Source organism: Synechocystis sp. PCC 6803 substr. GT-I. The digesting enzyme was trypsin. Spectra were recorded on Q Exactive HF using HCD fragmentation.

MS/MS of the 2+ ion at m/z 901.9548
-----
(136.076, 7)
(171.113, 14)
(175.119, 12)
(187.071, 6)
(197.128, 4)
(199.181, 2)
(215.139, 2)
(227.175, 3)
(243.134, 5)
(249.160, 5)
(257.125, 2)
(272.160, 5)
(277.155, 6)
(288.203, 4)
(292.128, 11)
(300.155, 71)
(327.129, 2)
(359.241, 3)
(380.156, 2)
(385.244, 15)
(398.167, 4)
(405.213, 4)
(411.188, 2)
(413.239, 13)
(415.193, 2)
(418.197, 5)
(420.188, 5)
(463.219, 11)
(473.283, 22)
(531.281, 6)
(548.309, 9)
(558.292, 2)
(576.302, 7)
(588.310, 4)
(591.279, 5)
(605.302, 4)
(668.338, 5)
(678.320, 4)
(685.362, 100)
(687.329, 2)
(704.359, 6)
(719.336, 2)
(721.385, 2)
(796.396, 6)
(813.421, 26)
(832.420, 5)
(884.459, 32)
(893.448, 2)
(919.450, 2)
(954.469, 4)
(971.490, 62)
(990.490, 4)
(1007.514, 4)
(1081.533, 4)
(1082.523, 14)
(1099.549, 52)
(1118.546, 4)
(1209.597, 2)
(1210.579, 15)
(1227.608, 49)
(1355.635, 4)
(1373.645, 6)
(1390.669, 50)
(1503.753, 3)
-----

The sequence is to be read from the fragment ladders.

The precursor sits at m/z 901.9548 with charge 2+, so the neutral mass is 1801.895 Da.

For the y series, read from the C-terminus and start from water plus a proton (19.018):
y1 175.119: +156.101 = R
y2 288.203: +113.084 = L/I
y3 359.241: +71.038 = A
y4 473.283: +114.042 = N
y5 588.310: +115.027 = D
y6 685.362: +97.052 = P
y7 813.421: +128.059 = Q
y8 884.459: +71.038 = A
y9 971.490: +87.031 = S
y10 1099.549: +128.059 = Q
y11 1227.608: +128.059 = Q
y12 1390.669: +163.061 = Y
y13 1503.753: +113.084 = L/I
From the final y ion to the full peptide (MH+): 299.15 = maybe L/I + W; order not shown

b series | from N-terminus | start H+ (1.007):
b2 171.113: +170.106 = maybe A + V, or G + L/I; order not shown
b3 300.155: +129.042 = E
b4 413.239: +113.084 = L/I
b5 576.302: +163.063 = Y
b6 704.359: +128.057 = Q
b7 832.420: +128.061 = Q
b8 919.450: +87.030 = S
b9 990.490: +71.040 = A
b10 1118.546: +128.056 = Q

These steps get as far as <170.106>ELYQQSAQPDNALR, leaving the gaps open. L stands for leucine or isoleucine, which have the same mass.

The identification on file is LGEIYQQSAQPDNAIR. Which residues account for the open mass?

170.106 Da is LG, whose residues add up to 170.106.
The whole peptide comes to 1801.896 Da, against 1801.895 measured.

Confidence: 99%
Ion assignments: y1+ = 175.119, y2+ = 288.203, y3+ = 359.241, y4+ = 473.283, y5+ = 588.310, y6+ = 685.362, y7+ = 813.421, y8+ = 884.459, y9+ = 971.490, y10+ = 1099.549, y11+ = 1227.608, y12+ = 1390.669, y13+ = 1503.753, b2+ = 171.113, b3+ = 300.155, b4+ = 413.239, b5+ = 576.302, b6+ = 704.359, b7+ = 832.420, b8+ = 919.450, b9+ = 990.490, b10+ = 1118.546, y6-NH3+ = 668.338, y7-NH3+ = 796.396, y9-NH3+ = 954.469, y10-H2O+ = 1081.533, y10-NH3+ = 1082.523, y11-H2O+ = 1209.597, y11-NH3+ = 1210.579, y11-H2O++ = 605.302, y12-NH3+ = 1373.645, b5-H2O+ = 558.292, b6-NH3+ = 687.329, a3+ = 272.160, a4+ = 385.244, a5+ = 548.309, parent-NH3++ = 893.448, int GE = 187.071, int EI-CO = 215.139, int EI = 243.134, int IY-CO = 249.160, int QQ = 257.125, int IY = 277.155, int YQ = 292.128, int PDN = 327.129, int PDNA = 398.167, int IYQ = 405.213, int QQSA = 415.193, int YQQ = 420.188, int GEIY = 463.219, imm(Y) = 136.076